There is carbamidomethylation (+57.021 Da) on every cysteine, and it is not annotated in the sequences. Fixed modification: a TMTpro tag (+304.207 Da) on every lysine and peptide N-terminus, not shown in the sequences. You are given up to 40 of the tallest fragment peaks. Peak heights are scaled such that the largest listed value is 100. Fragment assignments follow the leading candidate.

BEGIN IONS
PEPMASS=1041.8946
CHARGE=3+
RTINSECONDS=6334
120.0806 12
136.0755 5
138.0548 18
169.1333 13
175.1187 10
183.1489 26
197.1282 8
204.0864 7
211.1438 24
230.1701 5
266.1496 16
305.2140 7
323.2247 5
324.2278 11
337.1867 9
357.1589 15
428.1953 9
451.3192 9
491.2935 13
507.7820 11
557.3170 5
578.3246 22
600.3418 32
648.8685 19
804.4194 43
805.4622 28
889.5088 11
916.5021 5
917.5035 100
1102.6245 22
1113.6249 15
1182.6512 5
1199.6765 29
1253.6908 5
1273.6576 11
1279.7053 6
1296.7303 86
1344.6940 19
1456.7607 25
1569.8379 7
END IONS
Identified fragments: 175.1187 is y1 | 805.4622 is y7 | 1102.6245 is y10 | 1199.6765 is y11 | 600.3418 is y11++ | 1296.7303 is y12 | 648.8685 is y12++ | 1456.7607 is y13 | 1569.8379 is y14 | 491.2935 is b1 | 578.3246 is b2 | 804.4194 is b4 | 917.5035 is b5 | 1113.6249 is b7 | 1273.6576 is b8 | 1344.6940 is b9 | 1182.6512 is y11-NH3 | 1279.7053 is y12-NH3 | 889.5088 is a5 | 169.1333 is int. PV-CO | 183.1489 is int. LP-CO | 197.1282 is int. PV | 211.1438 is int. LP | 324.2278 is int. PII | 357.1589 is int. PVC | 428.1953 is int. PVCA | 120.0806 is F immonium | 305.2140 is cleaved tag
Top candidate: WSPELPVCAPIICPPPSIPTFATLR (confidence 0.99)
Mods: only the fixed ones
Explained intensity: 86%
Bonds covered: 14 of 24
Source protein: Beta-2-glycoprotein 1 (APOH, P02749)
Position in protein: 130-154
Precursor neutral mass: 3122.662 Da
Stretches of unproven order: P3-E4, P6-V7, P10-I11, P16-I18, P19-L24

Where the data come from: The analysed material came from Homo sapiens. Digestion enzyme: trypsin. MS2 spectra: HCD, acquired on Orbitrap Exploris 480.